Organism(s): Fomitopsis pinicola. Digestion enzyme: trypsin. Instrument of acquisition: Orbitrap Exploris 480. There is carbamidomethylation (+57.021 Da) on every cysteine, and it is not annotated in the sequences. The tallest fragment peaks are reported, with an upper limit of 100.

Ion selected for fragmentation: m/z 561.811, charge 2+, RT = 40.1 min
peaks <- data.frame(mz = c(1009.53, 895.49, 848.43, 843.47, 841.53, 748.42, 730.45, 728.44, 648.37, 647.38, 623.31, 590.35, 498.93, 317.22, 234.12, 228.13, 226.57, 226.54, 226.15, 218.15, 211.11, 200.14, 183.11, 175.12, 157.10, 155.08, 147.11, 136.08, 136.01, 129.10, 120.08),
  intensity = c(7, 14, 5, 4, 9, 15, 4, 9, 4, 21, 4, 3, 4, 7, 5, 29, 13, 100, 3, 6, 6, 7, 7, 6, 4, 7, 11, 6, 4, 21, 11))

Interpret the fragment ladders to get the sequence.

The precursor at m/z 561.811 with charge 2+ has a neutral mass of 1121.607 Da.

y ions: C-terminus first, starting mass water plus a proton (19.018):
y1 147.11: +128.09 = K
y2 218.15: +71.04 = A
y3 317.22: +99.07 = V
y 590.35: +273.13 = a gap (could be C(+57.02) + L/I, or S + W, in either order)
y 647.38: +57.03 = G
y 748.42: +101.04 = T
y 895.49: +147.07 = F
y 1009.53: +114.04 = N
MH+ - last y ion: 113.08 = L/I

Putting the steps together: LNFTG<273.13>VAK. This is not a full sequence. L is written for L/I.

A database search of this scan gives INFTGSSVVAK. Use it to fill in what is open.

273.13: SSV, 273.132 by calculation
Peptide mass: 1121.608 Da (calculated).

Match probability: 0.99
Matched peaks:
- immonium F, 120.08
- y1-H2O, 129.10
- y1, 147.11
- a2, 200.14
- b2-NH3, 211.11
- y2, 218.15
- b2, 228.13
- y3, 317.22
- y6, 590.35
- y7, 647.38
- y8, 748.42
- y9, 895.49
- y10, 1009.53